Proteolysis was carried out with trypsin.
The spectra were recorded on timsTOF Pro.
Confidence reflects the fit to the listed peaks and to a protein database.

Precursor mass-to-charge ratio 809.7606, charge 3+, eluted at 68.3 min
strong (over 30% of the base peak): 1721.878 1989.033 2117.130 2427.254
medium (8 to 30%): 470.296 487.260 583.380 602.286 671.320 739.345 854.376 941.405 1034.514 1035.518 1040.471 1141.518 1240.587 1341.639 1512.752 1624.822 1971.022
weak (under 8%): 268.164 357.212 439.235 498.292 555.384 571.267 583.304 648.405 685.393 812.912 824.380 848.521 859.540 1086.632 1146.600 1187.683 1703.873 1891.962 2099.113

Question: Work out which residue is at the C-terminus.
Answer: Arginine [R].

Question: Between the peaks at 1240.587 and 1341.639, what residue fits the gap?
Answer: Between the peaks lies a gap of 101.052, matching threonine (T), for which the residue mass is 101.048.

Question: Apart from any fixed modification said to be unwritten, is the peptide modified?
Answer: No, none.

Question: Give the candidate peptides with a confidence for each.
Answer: YFKPGLPLGITVTVSDHDGSPAR (almost certain)

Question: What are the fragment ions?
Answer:
268.16 → PGL internal
439.24 → b3
487.26 → y5
571.27 → y11 2+
602.29 → y6
671.32 → y13 2+
685.39 → b13-H2O 2+
739.35 → y7
812.91 → y16 2+
854.38 → y8
941.41 → y9
1034.51 → b20-NH3 2+
1040.47 → y10
1086.63 → b10
1141.52 → y11
1187.68 → b11
1240.59 → y12
1341.64 → y13
1624.82 → y16
1703.87 → y17-H2O
1721.88 → y17
1971.02 → y20-H2O
1989.03 → y20
2099.11 → y21-H2O
2117.13 → y21
2427.25 → precursor